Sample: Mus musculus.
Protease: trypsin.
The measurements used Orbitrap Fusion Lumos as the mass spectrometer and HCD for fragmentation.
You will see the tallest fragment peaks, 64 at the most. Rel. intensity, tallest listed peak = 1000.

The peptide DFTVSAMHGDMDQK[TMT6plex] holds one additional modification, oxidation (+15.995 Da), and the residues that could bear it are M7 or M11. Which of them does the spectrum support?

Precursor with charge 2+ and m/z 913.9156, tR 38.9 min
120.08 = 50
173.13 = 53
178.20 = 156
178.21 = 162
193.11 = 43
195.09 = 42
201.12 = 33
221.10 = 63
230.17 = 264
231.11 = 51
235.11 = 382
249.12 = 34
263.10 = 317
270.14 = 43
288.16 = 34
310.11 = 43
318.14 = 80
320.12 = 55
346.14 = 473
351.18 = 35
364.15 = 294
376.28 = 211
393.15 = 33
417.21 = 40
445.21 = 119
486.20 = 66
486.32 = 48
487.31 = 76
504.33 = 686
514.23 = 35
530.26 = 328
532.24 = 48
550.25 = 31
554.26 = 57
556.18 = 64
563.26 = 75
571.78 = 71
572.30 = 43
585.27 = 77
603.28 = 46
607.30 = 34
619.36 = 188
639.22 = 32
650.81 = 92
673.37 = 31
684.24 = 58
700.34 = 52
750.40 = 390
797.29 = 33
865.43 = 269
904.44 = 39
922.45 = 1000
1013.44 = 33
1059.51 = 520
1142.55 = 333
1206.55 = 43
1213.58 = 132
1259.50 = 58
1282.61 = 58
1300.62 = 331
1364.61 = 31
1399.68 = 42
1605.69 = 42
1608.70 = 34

Agreement with y4 at 750.40, y6 at 922.45 and y7 at 1059.51 is found for M7 but not for M11. The modification is on M7: DFTVSAM[Oxidation]HGDMDQK[TMT6plex].

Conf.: very strong, 99%
Labelled peaks: 376.28 = y1, 504.33 = y2, 619.36 = y3, 750.40 = y4, 865.43 = y5, 922.45 = y6, 1059.51 = y7, 530.26 = y7²⁺, 1206.55 = y8, 1364.61 = y10, 263.10 = b2, 364.15 = b3, 550.25 = b5, 486.32 = y2-H2O, 487.31 = y2-NH3, 904.44 = y6-H2O, 1142.55 = y8-CH4SO, 1213.58 = y9-CH4SO, 1300.62 = y10-CH4SO, 1399.68 = y11-CH4SO, 346.14 = b3-H2O, 445.21 = b4-H2O, 532.24 = b5-H2O, 603.28 = b6-H2O, 1013.44 = b10-CH4SO, 1259.50 = b12-CH4SO, 235.11 = a2, 173.13 = internal TV-CO, 195.09 = internal HG, 201.12 = internal TV, 231.11 = internal FT-H2O, 249.12 = internal FT, 270.14 = internal TVS-H2O, 288.16 = internal TVS, 310.11 = internal HGD, 120.08 = imm. F, 230.17 = cleaved tag